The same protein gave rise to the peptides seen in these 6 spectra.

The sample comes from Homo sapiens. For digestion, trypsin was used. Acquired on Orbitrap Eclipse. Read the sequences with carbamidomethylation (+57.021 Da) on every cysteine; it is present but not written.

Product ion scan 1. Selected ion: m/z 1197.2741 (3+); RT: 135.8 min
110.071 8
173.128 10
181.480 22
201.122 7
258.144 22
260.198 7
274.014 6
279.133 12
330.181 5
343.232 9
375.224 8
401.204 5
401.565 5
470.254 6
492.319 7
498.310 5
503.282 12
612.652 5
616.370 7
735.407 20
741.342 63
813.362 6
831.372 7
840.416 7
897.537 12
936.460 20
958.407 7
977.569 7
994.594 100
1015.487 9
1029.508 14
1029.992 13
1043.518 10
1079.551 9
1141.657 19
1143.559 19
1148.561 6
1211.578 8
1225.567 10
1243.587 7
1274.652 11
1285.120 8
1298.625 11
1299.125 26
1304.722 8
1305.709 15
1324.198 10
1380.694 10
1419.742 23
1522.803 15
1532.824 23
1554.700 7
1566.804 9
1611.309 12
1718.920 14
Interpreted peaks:
260.198: y2+ +LK
375.224: y3+ +D
503.282: y4+ +Q
616.370: y5+ +I
897.537: y8+ +PLA
994.594: y9+ +P
1141.657: y10+ +F
1304.722: y11+ +Y
1419.742: y12+ +D
1532.824: y13+ +L
1718.920: y14+ +W
1566.804: y26++
201.122: b2+ +SL
258.144: b3+ +G
831.372: b8+
1043.518: b10+ +IV
936.460: b17++
1029.508: b18++ +W
1143.559: b20++ +LD
1298.625: b22++ +YF
977.569: y9-NH3+
813.362: b8-H2O+
173.128: a2+
492.319: internal-PPLAI
110.071: H immonium
1299.125: b22++ isotope
Top candidate: SLGLSDEEIVKFSEAEHWLDYFPPLAIQDLK
Chance of being right: 0.99

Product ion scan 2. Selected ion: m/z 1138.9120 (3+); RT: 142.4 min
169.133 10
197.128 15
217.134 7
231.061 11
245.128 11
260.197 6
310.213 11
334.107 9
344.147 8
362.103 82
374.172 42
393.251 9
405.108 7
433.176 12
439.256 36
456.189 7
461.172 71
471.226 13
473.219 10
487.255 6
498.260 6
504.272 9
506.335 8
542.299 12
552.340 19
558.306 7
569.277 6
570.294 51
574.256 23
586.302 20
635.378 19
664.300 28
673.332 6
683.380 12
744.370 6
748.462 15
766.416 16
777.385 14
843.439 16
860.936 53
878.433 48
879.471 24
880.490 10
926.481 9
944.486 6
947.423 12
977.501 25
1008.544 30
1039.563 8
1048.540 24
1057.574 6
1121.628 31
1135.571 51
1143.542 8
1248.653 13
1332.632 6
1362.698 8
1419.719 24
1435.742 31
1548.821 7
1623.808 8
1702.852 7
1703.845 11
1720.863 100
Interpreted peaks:
260.197: y2+ +LK
504.272: y4+ +DE
664.300: y5+ +C
777.385: y6+ +I
878.433: y7+ +T
977.501: y8+ +V
1048.540: y9+ +A
1135.571: y10+ +S
1248.653: y11+ +L
1362.698: y12+ +N
1419.719: y13+ +G
1623.808: y15+ +GF
1720.863: y16+ +P
860.936: y16++
231.061: b2+ +DD
362.103: b3+ +M
461.172: b4+ +V
574.256: b5+ +L
947.423: b8+ +PFE
1143.542: b10+ +PV
1702.852: y16-H2O+
1703.845: y16-NH3+
334.107: a3+
433.176: a4+
169.133: internal-PV-CO
197.128: internal-PV
217.134: internal-PF-CO
245.128: internal-PF
310.213: internal-VLP
374.172: internal-PFE
393.251: internal-PVPV
405.108: internal-CDE
439.256: internal-PVIE
471.226: internal-PFEP
473.219: internal-PGFGN
487.255: internal-LPFE
506.335: internal-PVPVI
552.340: internal-PVIEI
570.294: internal-PFEPV
586.302: internal-PGFGNL
635.378: internal-PVPVIE
Top candidate: DDMVLPFEPVPVIEIPGFGNLSAVTICDELK
Chance of being right: 0.99

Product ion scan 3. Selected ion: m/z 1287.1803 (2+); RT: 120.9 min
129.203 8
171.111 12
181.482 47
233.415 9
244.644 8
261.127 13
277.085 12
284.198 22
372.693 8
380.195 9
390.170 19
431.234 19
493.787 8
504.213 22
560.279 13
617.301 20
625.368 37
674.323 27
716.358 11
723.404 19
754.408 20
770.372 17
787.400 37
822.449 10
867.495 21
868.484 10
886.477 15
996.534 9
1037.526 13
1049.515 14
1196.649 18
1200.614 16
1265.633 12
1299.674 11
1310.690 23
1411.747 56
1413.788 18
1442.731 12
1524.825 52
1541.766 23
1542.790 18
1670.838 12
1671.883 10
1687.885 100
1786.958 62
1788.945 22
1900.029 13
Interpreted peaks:
625.368: y5+
754.408: y6+ +E
867.495: y7+ +L
996.534: y8+ +E
1196.649: y10+ +SL
1310.690: y11+ +N
1411.747: y12+ +T
1524.825: y13+ +L
1687.885: y14+ +Y
1786.958: y15+ +V
1900.029: y16+ +I
171.111: b2+ +AV
284.198: b3+ +L
431.234: b4+ +M[+15.9949]
560.279: b5+ +E
674.323: b6+ +N
787.400: b7+ +I
886.477: b8+ +V
1049.515: b9+ +Y
1670.838: y14-NH3+
723.404: b7-CH4SO+
770.372: b7-NH3+
261.127: internal-LM[+15.9949]
277.085: internal-M[+15.9949]E
380.195: internal-LEH
390.170: internal-LM[+15.9949]E
504.213: internal-LM[+15.9949]EN
Top candidate: AVLM[+15.9949]ENIVYLTNSLELEHIEVK
Chance of being right: 0.99

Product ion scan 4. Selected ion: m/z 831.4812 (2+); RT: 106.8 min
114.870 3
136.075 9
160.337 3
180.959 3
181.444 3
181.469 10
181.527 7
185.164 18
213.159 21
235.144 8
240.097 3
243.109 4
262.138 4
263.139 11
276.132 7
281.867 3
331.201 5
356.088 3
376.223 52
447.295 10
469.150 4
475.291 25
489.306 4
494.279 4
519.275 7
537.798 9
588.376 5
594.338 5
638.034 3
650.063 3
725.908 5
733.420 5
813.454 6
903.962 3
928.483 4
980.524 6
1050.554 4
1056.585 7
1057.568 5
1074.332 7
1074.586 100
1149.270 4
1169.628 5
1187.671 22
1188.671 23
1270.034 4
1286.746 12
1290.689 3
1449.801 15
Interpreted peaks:
262.138: y2+ +DK
519.275: y4+ +KE
1074.586: y9+
537.798: y9++
1187.671: y10+ +L
594.338: y10++
1286.746: y11+ +V
1449.801: y12+ +Y
213.159: b2+ +VI
376.223: b3+ +Y
475.291: b4+ +V
588.376: b5+ +L
1056.585: y9-H2O+
1057.568: y9-NH3+
185.164: a2+
447.295: a4+
235.144: internal-YV-CO
263.139: internal-YV
489.306: internal-IYVL
136.075: Y immonium
1188.671: y10+ isotope
Top candidate: VIYVLPMLTIKEDK
Chance of being right: 0.99

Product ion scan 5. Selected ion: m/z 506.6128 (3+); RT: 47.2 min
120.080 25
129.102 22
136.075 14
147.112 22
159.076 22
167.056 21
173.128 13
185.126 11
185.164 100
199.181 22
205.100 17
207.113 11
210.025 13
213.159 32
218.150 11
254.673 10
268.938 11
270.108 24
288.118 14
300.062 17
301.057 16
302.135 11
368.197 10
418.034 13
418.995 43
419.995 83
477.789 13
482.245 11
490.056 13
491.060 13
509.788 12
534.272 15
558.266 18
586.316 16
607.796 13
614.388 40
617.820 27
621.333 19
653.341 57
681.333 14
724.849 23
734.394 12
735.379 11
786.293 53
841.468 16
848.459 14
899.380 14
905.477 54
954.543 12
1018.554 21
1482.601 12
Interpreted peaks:
147.112: y1+ +K
614.388: y5+
848.459: y7+ +SM[+15.9949]
905.477: y8+ +G
1018.554: y9+ +L
509.788: y9++
617.820: y11++ +SE
653.341: y12++ +A
213.159: b2+ +VI
129.102: y1-H2O+
185.164: a2+
270.108: internal-ASE-H2O
288.118: internal-ASE
Top candidate: VIASELGSM[+15.9949]PELKK
Chance of being right: 0.99

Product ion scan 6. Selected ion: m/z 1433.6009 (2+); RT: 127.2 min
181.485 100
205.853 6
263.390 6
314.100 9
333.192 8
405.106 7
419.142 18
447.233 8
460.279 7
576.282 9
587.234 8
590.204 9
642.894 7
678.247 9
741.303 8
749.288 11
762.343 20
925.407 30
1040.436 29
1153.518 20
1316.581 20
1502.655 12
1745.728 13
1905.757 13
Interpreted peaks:
333.192: y2+ +WK
447.233: y3+ +N
576.282: y4+ +E
762.343: y6+ +GE
925.407: y7+ +Y
1040.436: y8+ +D
1153.518: y9+ +L
1316.581: y10+ +Y
1502.655: y11+ +W
1745.728: y13+ +DQ
1905.757: y14+ +C
419.142: b4+
678.247: b6+ +CV
405.106: internal-DEC
590.204: internal-CDQW
Top candidate: SSDECVVALCDQWYLDYGEENWK
Chance of being right: 0.99

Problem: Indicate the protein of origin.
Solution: Leucine--tRNA ligase, cytoplasmic (LARS1, Q9P2J5).

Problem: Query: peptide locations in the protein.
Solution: SLGLSDEEIVKFSEAEHWLDYFPPLAIQDLK (163-193), VIYVLPMLTIKEDK (371-384), DDMVLPFEPVPVIEIPGFGNLSAVTICDELK (420-450), SSDECVVALCDQWYLDYGEENWK (518-540), VIASELGSMPELKK (971-984), AVLMENIVYLTNSLELEHIEVK (1018-1039).

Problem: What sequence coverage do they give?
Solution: A total of 135 of 1176 residues (11%).